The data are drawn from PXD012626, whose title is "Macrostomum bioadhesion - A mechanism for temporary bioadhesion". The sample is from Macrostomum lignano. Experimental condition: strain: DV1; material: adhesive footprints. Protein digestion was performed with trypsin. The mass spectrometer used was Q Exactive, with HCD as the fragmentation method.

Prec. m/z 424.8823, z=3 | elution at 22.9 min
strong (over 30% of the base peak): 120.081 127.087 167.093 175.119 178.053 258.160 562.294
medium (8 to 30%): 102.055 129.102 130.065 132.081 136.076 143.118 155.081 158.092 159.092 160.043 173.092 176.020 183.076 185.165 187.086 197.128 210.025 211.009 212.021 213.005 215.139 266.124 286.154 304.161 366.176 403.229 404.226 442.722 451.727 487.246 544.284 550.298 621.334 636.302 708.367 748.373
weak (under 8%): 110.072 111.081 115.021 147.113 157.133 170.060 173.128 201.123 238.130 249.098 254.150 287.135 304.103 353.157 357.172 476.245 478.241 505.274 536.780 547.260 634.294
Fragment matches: a1 102.055; Imm-H 110.072; Imm-F 120.081; y1-NH3 158.092; a2 173.092; y1 175.119; b2-H2O 183.076; y2-H2O 286.154; y2-NH3 287.135; y2 304.161; internal-AH[Carbamidomethyl]S 353.157; y3 403.229; y7-H2O^2+ 442.722; y7^2+ 451.727; y8-H2O^2+ 478.241; y8^2+ 487.246; y9^2+ 536.780; b5-H2O 547.260; y4 550.298; y5 621.334; b6-H2O 634.294; y6 708.367
Candidate: EAVAH[Carbamidomethyl]SAFVER (90%)
Molecular formula: C55H85N17O18
Calculated monoisotopic mass: 1271.6258 Da
Precursor error: -0.6 ppm
Share of listed intensity explained: 31%
Measured neutral mass: 1271.625 Da
Order not fixed by the main ion series: E1-A2